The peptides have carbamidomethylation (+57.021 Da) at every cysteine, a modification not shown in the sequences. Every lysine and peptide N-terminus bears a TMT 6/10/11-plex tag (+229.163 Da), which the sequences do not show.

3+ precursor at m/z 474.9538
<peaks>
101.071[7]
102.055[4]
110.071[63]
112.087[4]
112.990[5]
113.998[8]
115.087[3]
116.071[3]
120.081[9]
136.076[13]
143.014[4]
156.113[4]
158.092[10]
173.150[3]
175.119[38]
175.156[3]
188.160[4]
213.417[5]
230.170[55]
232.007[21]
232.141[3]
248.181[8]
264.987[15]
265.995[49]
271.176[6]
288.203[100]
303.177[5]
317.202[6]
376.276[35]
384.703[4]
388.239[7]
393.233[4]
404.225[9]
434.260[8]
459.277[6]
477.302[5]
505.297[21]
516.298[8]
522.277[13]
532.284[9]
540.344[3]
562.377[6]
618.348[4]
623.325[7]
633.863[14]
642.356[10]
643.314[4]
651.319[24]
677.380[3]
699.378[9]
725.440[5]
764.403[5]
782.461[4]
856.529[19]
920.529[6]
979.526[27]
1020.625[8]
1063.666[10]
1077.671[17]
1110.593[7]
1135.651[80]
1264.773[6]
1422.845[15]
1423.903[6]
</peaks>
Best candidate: SAAGFKDIR (99%)
Chemical formula: C58[13C]8H109N15[15N]2O17; Theoretical neutral mass: 1421.8396 Da; Intensity explained: 40%; Bond coverage: 7 of 8; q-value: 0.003; From protein: Aspartate aminotransferase, cytoplasmic (GOT1, P17174); Order not shown by the fragments: F5-K6
What each peak is: 112.087 immonium R-NH3, 120.081 immonium F, 158.092 y1-NH3, 175.119 y1, 230.170 whole tag, 271.176 y2-NH3, 288.203 y2, 317.202 b1, 388.239 b2, 459.277 b3, 516.298 b4, 677.380 internal-GFKD, 1020.625 b6, 1135.651 b7, 1422.845 parent

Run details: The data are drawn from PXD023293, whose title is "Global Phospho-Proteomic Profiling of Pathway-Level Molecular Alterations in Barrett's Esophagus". The specimen is from Homo sapiens. Recorded for this sample: material: esophageal biopsy; multiplexed: Barrett's esophagus, paired adjacent normal and non-Barrett's control biopsies. Digestion protease: trypsin. The instrument was Q Exactive HF-X. Multiply charged fragments may be listed at their singly charged m/z, since the data were charge-deconvoluted.